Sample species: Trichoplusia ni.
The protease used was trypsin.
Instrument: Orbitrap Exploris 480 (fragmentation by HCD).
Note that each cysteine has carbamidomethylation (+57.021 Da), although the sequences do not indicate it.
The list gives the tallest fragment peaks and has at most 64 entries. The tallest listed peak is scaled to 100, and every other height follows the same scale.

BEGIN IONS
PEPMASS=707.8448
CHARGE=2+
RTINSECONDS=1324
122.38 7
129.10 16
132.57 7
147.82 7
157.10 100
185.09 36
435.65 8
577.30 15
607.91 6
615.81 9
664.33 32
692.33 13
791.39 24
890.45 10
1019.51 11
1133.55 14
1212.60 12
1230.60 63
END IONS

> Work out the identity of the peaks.
- y5, 577.30
- y6, 692.33
- y7, 791.39
- y9, 1019.51
- y10, 1133.55
- y11, 1230.60
- y11^2, 615.81
- y12^2, 664.33
- b2, 185.09
- y1-H2O, 129.10
- y11-H2O, 1212.60
- a2, 157.10

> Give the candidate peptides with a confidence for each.
SPPNEVVDNTTNK (firm)

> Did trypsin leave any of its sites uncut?
No, none.